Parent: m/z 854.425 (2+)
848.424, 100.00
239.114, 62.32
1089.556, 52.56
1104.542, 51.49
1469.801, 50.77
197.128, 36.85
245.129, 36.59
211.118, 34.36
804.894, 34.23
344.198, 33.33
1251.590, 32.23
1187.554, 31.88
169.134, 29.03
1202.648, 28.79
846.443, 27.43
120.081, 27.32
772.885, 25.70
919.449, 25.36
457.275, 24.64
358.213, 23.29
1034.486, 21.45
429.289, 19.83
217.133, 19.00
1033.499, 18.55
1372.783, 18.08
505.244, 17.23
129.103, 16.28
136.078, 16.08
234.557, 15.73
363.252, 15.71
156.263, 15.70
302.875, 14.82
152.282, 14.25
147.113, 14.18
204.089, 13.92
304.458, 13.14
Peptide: VPFIM[+15.9949]ANAPEGW[+31.9898]SLK (80%) or another sequence or form (20%)
Neutral mass: 1706.835 Da
Peak labels:
848.424, 100.00 y7
239.114, 62.32 unknown
1089.556, 52.56 unknown
1104.542, 51.49 y10
1469.801, 50.77 unknown
197.128, 36.85 b2
245.129, 36.59 internal-PF
211.118, 34.36 unknown
804.894, 34.23 y14^2
344.198, 33.33 b3
1251.590, 32.23 y11
1187.554, 31.88 unknown
169.134, 29.03 a2
1202.648, 28.79 unknown
846.443, 27.43 unknown
120.081, 27.32 imm. F
772.885, 25.70 unknown
919.449, 25.36 y8
457.275, 24.64 b4
358.213, 23.29 internal-PFI
1034.486, 21.45 unknown
429.289, 19.83 a4
217.133, 19.00 internal-PF-CO
1033.499, 18.55 y9
1372.783, 18.08 unknown
505.244, 17.23 unknown
129.103, 16.28 y1-H2O
136.078, 16.08 unknown
234.557, 15.73 unknown
363.252, 15.71 unknown
156.263, 15.70 unknown
302.875, 14.82 unknown
152.282, 14.25 unknown
147.113, 14.18 y1
204.089, 13.92 unknown
304.458, 13.14 unknown

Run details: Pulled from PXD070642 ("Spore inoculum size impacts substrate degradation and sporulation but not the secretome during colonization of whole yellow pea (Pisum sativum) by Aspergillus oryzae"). Organisms in this study: Lathyrus oleraceus and Aspergillus oryzae RIB40. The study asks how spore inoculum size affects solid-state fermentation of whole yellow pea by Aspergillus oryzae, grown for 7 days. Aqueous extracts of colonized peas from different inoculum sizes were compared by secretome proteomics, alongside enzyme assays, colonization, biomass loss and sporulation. Sample details: material: aqueous extract of colonized pea; time: 7 days; medium: whole yellow pea (solid-state fermentation). Digestion: trypsin. These spectra were measured on Orbitrap Exploris 480.